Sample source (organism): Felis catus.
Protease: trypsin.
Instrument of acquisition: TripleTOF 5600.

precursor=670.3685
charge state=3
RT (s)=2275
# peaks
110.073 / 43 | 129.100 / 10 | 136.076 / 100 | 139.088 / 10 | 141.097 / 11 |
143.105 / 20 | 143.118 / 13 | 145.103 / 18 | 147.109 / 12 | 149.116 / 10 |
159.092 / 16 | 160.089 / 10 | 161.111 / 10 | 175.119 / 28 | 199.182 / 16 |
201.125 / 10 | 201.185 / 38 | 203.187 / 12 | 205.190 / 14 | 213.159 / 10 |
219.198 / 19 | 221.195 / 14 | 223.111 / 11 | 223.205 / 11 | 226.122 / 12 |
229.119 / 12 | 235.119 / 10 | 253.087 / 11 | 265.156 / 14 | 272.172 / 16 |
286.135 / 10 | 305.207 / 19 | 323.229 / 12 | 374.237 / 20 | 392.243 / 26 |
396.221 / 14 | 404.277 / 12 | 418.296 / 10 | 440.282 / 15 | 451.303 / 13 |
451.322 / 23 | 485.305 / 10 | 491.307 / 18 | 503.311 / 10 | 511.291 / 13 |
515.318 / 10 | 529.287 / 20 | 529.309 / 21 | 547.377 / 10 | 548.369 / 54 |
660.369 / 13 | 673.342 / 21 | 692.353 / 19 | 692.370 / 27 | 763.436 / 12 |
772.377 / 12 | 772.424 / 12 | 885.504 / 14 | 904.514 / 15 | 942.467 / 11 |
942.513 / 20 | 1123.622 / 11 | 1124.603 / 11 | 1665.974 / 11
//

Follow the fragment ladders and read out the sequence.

Precursor: m/z 670.3685; charge: 3+; neutral mass: 2008.084 Da.

Take water plus a proton (19.018) as the start and read the y series from the C-terminus:
y1 175.119: +156.101 = R
y2 272.172: +97.053 = P
y ion 673.342: +401.170 = an unresolved gap
y ion 772.424: +99.082 = V
y ion 885.504: +113.080 = L/I
y ion 942.513: +57.009 = G
Difference between MH+ and the last y ion: 1066.58 = an unresolved gap

b series (read from the N-terminus; start 1.007, a proton):
b1 392.243: +391.236 = S with the terminal +304.21
b2 529.309: +137.066 = H
b3 692.370: +163.061 = Y
b5 904.514: +212.144 = a gap that fits L/I + V (order open)
b7 1124.603: +220.089 = a gap that fits G + Y (order open)

b 904.514 plus y 942.513 differs from the neutral mass plus two protons by 163.07 = Y

That gives (+304.21)-SHY[212.144]YGLV[401.170]PR; these steps do not settle the rest. Leu and Ile weigh the same, so both are written L.

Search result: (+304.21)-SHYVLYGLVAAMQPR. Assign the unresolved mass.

VL weighs 212.152, for the gap of 212.144.
AAMQ weighs 401.173, for the gap of 401.170.
Total: 2008.087 Da calculated, 2008.084 Da from the precursor.

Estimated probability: 0.99
Fragment matches:
ion	m/z
H immonium	110.073
Y immonium	136.076
y1	175.119
b2++	265.156
y2	272.172
b1	392.243
b4++	396.221
b2-H2O	511.291
b2	529.309
y6	673.342
b3	692.370
y7	772.424
y8	885.504
b5	904.514
y9	942.513
b7	1124.603